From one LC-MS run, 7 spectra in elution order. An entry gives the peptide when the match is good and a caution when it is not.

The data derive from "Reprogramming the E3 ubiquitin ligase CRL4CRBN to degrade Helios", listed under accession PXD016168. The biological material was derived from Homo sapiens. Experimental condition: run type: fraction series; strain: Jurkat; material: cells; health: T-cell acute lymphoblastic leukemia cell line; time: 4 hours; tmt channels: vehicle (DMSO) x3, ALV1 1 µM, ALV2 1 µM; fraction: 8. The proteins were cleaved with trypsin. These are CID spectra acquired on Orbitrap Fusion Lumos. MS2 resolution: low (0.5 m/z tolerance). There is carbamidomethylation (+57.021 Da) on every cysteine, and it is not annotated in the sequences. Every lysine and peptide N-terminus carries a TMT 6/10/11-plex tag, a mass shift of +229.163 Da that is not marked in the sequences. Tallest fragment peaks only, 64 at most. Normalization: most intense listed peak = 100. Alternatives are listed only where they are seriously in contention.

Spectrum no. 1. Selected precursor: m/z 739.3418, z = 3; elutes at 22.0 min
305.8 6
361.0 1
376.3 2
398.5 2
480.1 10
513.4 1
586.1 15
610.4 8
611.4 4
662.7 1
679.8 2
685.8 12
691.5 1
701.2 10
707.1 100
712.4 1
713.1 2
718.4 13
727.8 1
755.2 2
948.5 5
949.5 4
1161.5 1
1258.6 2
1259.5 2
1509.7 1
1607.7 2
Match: ADM(ox)TASGS(ph)PDYGQPHK (65%) or ADM(ox)TAS(ph)GSPDYGQPHK (15%) or ADM(ox)T(ph)ASGSPDYGQPHK (5%)
Protein's organism: Homo sapiens
Identified fragments under the best match:
305.8 6 y3^2
361.0 1 unassigned
376.3 2 y1
398.5 2 y5^2
480.1 10 y6^2
513.4 1 y2
586.1 15 y8^2
610.4 8 y3
611.4 4 y3 isotope
662.7 1 unassigned
679.8 2 unassigned
685.8 12 unassigned
691.5 1 unassigned
701.2 10 unassigned
707.1 100 prec-H3PO4^3
712.4 1 unassigned
713.1 2 unassigned
718.4 13 b5-NH3
727.8 1 unassigned
755.2 2 b13-H3PO4^2
948.5 5 b8-H3PO4
949.5 4 unassigned
1161.5 1 unassigned
1258.6 2 b10
1259.5 2 unassigned
1509.7 1 unassigned
1607.7 2 unassigned

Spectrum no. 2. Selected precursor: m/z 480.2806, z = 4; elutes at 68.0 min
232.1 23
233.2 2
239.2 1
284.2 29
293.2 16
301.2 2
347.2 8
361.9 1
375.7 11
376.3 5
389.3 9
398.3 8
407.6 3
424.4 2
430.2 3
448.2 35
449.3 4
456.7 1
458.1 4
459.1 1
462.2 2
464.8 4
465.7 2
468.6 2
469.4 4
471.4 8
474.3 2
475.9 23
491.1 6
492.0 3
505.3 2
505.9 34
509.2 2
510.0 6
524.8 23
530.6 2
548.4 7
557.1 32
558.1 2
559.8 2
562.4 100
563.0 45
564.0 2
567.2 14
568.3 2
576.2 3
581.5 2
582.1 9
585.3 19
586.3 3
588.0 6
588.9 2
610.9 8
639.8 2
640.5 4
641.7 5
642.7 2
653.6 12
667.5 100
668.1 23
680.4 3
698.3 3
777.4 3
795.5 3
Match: YKPYLPLHTN(deam)GR (95%)
Error: +2.9 ppm
Protein's organism: Homo sapiens
Stretches of unproven order: Y1-K2, P3-Y4
Identified fragments:
232.1 23 y2
233.2 2 unassigned
239.2 1 unassigned
284.2 29 unassigned
293.2 16 y5^2
301.2 2 unassigned
347.2 8 y3
361.9 1 unassigned
375.7 11 b2^2
376.3 5 unassigned
389.3 9 y7-H2O^2
398.3 8 y7^2
407.6 3 unassigned
424.4 2 unassigned
430.2 3 y4-H2O
448.2 35 y4
449.3 4 y4 isotope
456.7 1 unassigned
458.1 4 unassigned
459.1 1 unassigned
462.2 2 unassigned
464.8 4 unassigned
465.7 2 unassigned
468.6 2 unassigned
469.4 4 unassigned
471.4 8 unassigned
474.3 2 unassigned
475.9 23 prec-H2O^4
491.1 6 unassigned
492.0 3 unassigned
505.3 2 unassigned
505.9 34 b4^2
509.2 2 unassigned
510.0 6 unassigned
524.8 23 b9^3
530.6 2 unassigned
548.4 7 unassigned
557.1 32 unassigned
558.1 2 unassigned
559.8 2 unassigned
562.4 100 b5^2
563.0 45 unassigned
564.0 2 unassigned
567.2 14 y5-H2O
568.3 2 unassigned
576.2 3 unassigned
581.5 2 unassigned
582.1 9 b11^3
585.3 19 y5
586.3 3 y5 isotope
588.0 6 unassigned
588.9 2 unassigned
610.9 8 b6^2
639.8 2 unassigned
640.5 4 unassigned
641.7 5 unassigned
642.7 2 unassigned
653.6 12 unassigned
667.5 100 b7^2
668.1 23 unassigned
680.4 3 unassigned
698.3 3 y6
777.4 3 unassigned
795.5 3 y7

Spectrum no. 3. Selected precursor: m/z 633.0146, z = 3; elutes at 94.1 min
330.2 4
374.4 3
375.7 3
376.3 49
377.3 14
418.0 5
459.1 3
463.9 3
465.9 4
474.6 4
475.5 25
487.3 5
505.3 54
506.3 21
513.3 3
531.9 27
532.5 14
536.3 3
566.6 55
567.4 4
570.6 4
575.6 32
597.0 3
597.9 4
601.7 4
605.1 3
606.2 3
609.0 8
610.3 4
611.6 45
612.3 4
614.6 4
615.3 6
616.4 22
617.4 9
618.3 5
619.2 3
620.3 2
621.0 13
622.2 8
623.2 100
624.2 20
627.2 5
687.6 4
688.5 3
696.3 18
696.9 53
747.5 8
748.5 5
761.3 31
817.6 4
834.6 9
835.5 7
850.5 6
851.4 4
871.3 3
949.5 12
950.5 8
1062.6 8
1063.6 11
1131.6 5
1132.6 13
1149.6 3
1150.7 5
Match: TSSTDEVLSLEEK selected as M+1 (99%)
Protein's organism: Homo sapiens
Stretches of unproven order: T1-E6, L10-E12
Identified fragments:
330.2 4 unassigned
374.4 3 unassigned
375.7 3 unassigned
376.3 49 y1
377.3 14 y1 isotope
418.0 5 unassigned
459.1 3 unassigned
463.9 3 unassigned
465.9 4 unassigned
474.6 4 y6^2
475.5 25 b7^2
487.3 5 unassigned
505.3 54 y2 or b3
506.3 21 unassigned
513.3 3 unassigned
531.9 27 b8^2
532.5 14 unassigned
536.3 3 unassigned
566.6 55 b9-H2O^2
567.4 4 unassigned
570.6 4 unassigned
575.6 32 b9^2
597.0 3 unassigned
597.9 4 unassigned
601.7 4 unassigned
605.1 3 unassigned
606.2 3 unassigned
609.0 8 unassigned
610.3 4 unassigned
611.6 45 unassigned
612.3 4 unassigned
614.6 4 unassigned
615.3 6 unassigned
616.4 22 y3-H2O
617.4 9 unassigned
618.3 5 unassigned
619.2 3 unassigned
620.3 2 unassigned
621.0 13 unassigned
622.2 8 unassigned
623.2 100 b10-H2O^2
624.2 20 unassigned
627.2 5 unassigned
687.6 4 unassigned
688.5 3 unassigned
696.3 18 y10^2 or b11^2
696.9 53 unassigned
747.5 8 y4
748.5 5 y4 isotope
761.3 31 b12^2
817.6 4 unassigned
834.6 9 y5
835.5 7 unassigned
850.5 6 b6
851.4 4 b6 isotope
871.3 3 unassigned
949.5 12 b7
950.5 8 b7 isotope
1062.6 8 b8
1063.6 11 unassigned
1131.6 5 b9-H2O
1132.6 13 unassigned
1149.6 3 b9
1150.7 5 unassigned

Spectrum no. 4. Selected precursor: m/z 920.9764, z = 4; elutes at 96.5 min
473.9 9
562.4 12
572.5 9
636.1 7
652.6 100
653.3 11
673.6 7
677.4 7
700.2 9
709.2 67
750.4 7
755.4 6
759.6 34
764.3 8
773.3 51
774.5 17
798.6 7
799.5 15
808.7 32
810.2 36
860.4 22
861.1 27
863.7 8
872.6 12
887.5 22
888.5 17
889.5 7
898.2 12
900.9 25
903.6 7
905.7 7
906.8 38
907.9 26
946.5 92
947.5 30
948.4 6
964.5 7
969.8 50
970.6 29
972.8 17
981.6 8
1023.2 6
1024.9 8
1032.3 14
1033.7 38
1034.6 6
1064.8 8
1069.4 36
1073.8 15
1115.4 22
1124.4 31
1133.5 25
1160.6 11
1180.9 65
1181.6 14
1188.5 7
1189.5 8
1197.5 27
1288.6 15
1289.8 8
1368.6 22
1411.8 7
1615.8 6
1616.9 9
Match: NTNTINN(deam)GTQQQAQSMTTTIKPGDDWK (45%) or N(deam)TNTINNGTQQQAQSMTTTIKPGDDWK (20%) or NTN(deam)TINNGTQQQAQSMTTTIKPGDDWK (10%) or NTNTIN(deam)NGTQQQAQSMTTTIKPGDDWK (10%)
Protein's organism: Homo sapiens
Identified fragments under the best match:
473.9 9 y6^2
562.4 12 y2
572.5 9 unassigned
636.1 7 unassigned
652.6 100 y7^2
653.3 11 unassigned
673.6 7 unassigned
677.4 7 y3
700.2 9 unassigned
709.2 67 y8^2 or b11^2
750.4 7 unassigned
755.4 6 b5-H2O
759.6 34 y9^2
764.3 8 unassigned
773.3 51 b5
774.5 17 b5 isotope
798.6 7 y17^3
799.5 15 b13-H2O^2
808.7 32 b13^2
810.2 36 y10^2
860.4 22 y11^2
861.1 27 unassigned
863.7 8 b14-H2O^2
872.6 12 b14^2
887.5 22 b6
888.5 17 unassigned
889.5 7 unassigned
898.2 12 unassigned
900.9 25 unassigned
903.6 7 unassigned
905.7 7 unassigned
906.8 38 unassigned
907.9 26 unassigned
946.5 92 y6
947.5 30 y6 isotope
948.4 6 unassigned
964.5 7 unassigned
969.8 50 y13^2
970.6 29 unassigned
972.8 17 unassigned
981.6 8 b16^2
1023.2 6 b17-H2O^2
1024.9 8 unassigned
1032.3 14 b17^2
1033.7 38 y14^2
1034.6 6 unassigned
1064.8 8 unassigned
1069.4 36 y15^2
1073.8 15 b18-H2O^2 or y25-H2O^3
1115.4 22 unassigned
1124.4 31 b19-H2O^2 or y16-H2O^2
1133.5 25 y16^2 or b19^2
1160.6 11 b9
1180.9 65 b20-H2O^2
1181.6 14 unassigned
1188.5 7 unassigned
1189.5 8 b20^2
1197.5 27 y17^2
1288.6 15 b10
1289.8 8 b10 isotope
1368.6 22 b21^2
1411.8 7 unassigned
1615.8 6 b13
1616.9 9 unassigned

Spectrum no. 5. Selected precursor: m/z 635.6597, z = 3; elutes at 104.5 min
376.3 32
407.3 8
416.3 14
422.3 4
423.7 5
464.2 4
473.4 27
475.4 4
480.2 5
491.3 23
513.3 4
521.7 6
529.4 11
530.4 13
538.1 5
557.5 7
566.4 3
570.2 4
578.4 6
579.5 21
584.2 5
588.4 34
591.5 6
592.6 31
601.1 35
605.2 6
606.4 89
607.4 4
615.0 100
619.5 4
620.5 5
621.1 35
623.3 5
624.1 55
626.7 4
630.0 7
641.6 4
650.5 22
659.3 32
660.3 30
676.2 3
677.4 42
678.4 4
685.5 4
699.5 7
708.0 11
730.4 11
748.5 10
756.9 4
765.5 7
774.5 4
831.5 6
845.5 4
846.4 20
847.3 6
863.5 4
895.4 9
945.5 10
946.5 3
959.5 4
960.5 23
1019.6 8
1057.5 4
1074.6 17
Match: no peptide assigned

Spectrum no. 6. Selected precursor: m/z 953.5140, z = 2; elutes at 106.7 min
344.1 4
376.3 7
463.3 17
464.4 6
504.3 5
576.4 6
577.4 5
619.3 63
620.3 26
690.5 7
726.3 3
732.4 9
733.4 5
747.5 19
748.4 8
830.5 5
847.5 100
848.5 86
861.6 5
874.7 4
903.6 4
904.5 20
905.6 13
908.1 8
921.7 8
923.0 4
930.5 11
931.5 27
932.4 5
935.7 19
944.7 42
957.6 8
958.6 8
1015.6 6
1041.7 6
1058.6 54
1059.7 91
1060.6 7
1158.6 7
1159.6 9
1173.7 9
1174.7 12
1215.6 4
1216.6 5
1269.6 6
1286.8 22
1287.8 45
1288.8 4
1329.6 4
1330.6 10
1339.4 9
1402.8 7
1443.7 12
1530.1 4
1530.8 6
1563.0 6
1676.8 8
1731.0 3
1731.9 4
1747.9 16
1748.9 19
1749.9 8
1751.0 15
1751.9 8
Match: NCDIDTPLGNLSK selected as M+1 (85%) or NCDIDTPLGN(deam)LSK (10%)
Protein's organism: Homo sapiens
Stretches of unproven order: N1-C2, P7-L8
Identified fragments under the best match:
344.1 4 unassigned
376.3 7 y1
463.3 17 y2
464.4 6 y2 isotope
504.3 5 b2
576.4 6 y3
577.4 5 unassigned
619.3 63 b3
620.3 26 b3 isotope
690.5 7 y4
726.3 3 unassigned
732.4 9 b4
733.4 5 b4 isotope
747.5 19 y5
748.4 8 y5 isotope
830.5 5 b5-NH3
847.5 100 b5
848.5 86 unassigned
861.6 5 unassigned
874.7 4 unassigned
903.6 4 unassigned
904.5 20 unassigned
905.6 13 unassigned
908.1 8 unassigned
921.7 8 unassigned
923.0 4 unassigned
930.5 11 b6-H2O
931.5 27 b6-NH3
932.4 5 b6-NH3 isotope
935.7 19 unassigned
944.7 42 unassigned
957.6 8 y7
958.6 8 unassigned
1015.6 6 unassigned
1041.7 6 y8-NH3
1058.6 54 y8
1059.7 91 unassigned
1060.6 7 unassigned
1158.6 7 b8
1159.6 9 unassigned
1173.7 9 y9
1174.7 12 unassigned
1215.6 4 b9
1216.6 5 unassigned
1269.6 6 unassigned
1286.8 22 y10
1287.8 45 unassigned
1288.8 4 unassigned
1329.6 4 b10
1330.6 10 unassigned
1339.4 9 unassigned
1402.8 7 unassigned
1443.7 12 unassigned
1530.1 4 unassigned
1530.8 6 unassigned
1563.0 6 unassigned
1676.8 8 unassigned
1731.0 3 unassigned
1731.9 4 unassigned
1747.9 16 unassigned
1748.9 19 unassigned
1749.9 8 unassigned
1751.0 15 unassigned
1751.9 8 unassigned

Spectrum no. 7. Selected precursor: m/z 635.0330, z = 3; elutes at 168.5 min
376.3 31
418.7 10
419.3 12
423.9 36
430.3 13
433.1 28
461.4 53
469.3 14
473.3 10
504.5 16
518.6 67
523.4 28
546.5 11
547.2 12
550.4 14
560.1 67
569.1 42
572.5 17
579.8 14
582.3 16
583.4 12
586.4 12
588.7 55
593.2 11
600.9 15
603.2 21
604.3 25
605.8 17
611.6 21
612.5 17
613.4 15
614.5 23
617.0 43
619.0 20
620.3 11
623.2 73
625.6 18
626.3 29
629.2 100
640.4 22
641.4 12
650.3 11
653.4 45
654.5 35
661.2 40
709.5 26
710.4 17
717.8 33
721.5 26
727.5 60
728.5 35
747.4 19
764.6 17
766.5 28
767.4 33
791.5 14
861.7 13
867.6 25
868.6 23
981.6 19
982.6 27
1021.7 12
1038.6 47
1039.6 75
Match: LSPISHGNTIALFFR selected as M+1 (98%)
Protein's organism: Homo sapiens
Stretches of unproven order: L1-S2, P3-I4, F13-R15
Identified fragments:
376.3 31 unassigned
418.7 10 unassigned
419.3 12 unassigned
423.9 36 unassigned
430.3 13 b2
433.1 28 b6^2
461.4 53 b7^2
469.3 14 y3
473.3 10 unassigned
504.5 16 unassigned
518.6 67 b8^2
523.4 28 unassigned
546.5 11 unassigned
547.2 12 unassigned
550.4 14 unassigned
560.1 67 unassigned
569.1 42 b9^2
572.5 17 unassigned
579.8 14 unassigned
582.3 16 y4
583.4 12 unassigned
586.4 12 unassigned
588.7 55 y10^2
593.2 11 unassigned
600.9 15 unassigned
603.2 21 unassigned
604.3 25 unassigned
605.8 17 unassigned
611.6 21 unassigned
612.5 17 unassigned
613.4 15 unassigned
614.5 23 unassigned
617.0 43 unassigned
619.0 20 unassigned
620.3 11 unassigned
623.2 73 unassigned
625.6 18 b10^2
626.3 29 unassigned
629.2 100 unassigned
640.4 22 b4
641.4 12 unassigned
650.3 11 unassigned
653.4 45 y5
654.5 35 unassigned
661.2 40 b11^2
709.5 26 b5-H2O
710.4 17 unassigned
717.8 33 b12^2
721.5 26 unassigned
727.5 60 b5
728.5 35 b5 isotope
747.4 19 unassigned
764.6 17 unassigned
766.5 28 y6
767.4 33 unassigned
791.5 14 unassigned
861.7 13 unassigned
867.6 25 y7
868.6 23 unassigned
981.6 19 y8
982.6 27 unassigned
1021.7 12 unassigned
1038.6 47 y9
1039.6 75 unassigned